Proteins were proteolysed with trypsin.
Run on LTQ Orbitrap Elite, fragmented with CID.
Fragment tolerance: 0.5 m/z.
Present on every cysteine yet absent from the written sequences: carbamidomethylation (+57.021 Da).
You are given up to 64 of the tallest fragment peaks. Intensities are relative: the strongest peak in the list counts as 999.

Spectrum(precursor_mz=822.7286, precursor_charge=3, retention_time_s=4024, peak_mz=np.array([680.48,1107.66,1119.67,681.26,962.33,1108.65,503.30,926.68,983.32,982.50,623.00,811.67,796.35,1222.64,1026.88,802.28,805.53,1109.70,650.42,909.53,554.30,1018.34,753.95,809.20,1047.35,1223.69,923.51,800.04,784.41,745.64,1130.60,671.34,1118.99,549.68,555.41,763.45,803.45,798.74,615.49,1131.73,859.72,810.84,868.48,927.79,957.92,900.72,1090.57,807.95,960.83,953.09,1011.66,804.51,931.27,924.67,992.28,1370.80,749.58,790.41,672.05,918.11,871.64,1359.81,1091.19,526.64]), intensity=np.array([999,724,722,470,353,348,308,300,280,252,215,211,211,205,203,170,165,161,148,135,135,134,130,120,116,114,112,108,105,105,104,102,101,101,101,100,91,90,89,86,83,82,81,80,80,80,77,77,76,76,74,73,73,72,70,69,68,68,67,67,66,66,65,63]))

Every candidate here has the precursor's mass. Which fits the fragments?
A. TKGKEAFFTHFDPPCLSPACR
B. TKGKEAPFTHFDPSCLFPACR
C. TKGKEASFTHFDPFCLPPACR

Answer: B
Count the b and y ions that match: 12 for A, 22 for B and 9 for C.

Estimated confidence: firm
Matched peaks: 503.30: y4+, 549.68: b10++, 554.30: y9++, 615.49: b6+, 623.00: b11++, 650.42: y5+, 680.48: b12++, 753.95: y12++, 763.45: y6+, 859.72: b8+, 923.51: y7+, 924.67: y7+ iso1, 926.68: y15++, 953.09: y16-H2O++, 960.83: b9+, 962.33: y16++, 982.50: b17++, 1026.88: y17++, 1107.66: y9+, 1108.65: y9+ iso1, 1118.99: y19++, 1222.64: y10+, 1223.69: y10+ iso1, 1359.81: b12+